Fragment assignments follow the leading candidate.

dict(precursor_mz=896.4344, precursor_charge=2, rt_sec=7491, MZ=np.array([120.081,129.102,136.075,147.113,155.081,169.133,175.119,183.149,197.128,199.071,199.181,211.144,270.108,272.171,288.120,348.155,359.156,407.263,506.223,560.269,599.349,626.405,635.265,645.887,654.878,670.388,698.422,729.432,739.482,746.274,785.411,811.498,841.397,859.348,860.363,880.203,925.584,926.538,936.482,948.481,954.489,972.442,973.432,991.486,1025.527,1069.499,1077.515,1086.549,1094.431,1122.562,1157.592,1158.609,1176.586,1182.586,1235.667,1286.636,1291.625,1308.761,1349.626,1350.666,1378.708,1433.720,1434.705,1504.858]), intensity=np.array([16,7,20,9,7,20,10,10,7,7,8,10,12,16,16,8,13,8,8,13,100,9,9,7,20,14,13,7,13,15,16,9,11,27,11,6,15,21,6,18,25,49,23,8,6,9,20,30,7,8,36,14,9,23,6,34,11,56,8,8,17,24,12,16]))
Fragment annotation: 175.119 y1 +R | 599.349 y5 | 698.422 y6 +V | 811.498 y7 +L | 926.538 y8 +D | 1086.549 y9 +C[Carbamidomethyl] | 1157.592 y10 +A | 1286.636 y11 +E | 1433.720 y12 +F | 288.120 b3 +N[Deamidated]TA | 359.156 b4 +A | 506.223 b5 +F | 635.265 b6 +E | 1094.431 b10 | 199.071 b2-H2O | 270.108 b3-H2O | 348.155 internal-AFE | 120.081 F immonium
Candidate: N[Deamidated]TAAFEAC[Carbamidomethyl]DLVPDVLR
Match confidence: very high
Modified residues: deamidation on N1 and carbamidomethylation on C8
Chemical formula: C77H122N20O27S
Theoretical neutral mass: 1790.8509 Da
Mass error: +1.9 ppm
Intensity explained: 36%
Cleavages seen: 10 of 15
Measured neutral mass: 1790.854 Da

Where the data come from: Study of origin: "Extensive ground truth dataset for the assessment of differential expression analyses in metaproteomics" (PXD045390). The enzyme used for digestion was trypsin. These are HCD spectra acquired on Orbitrap Exploris 480.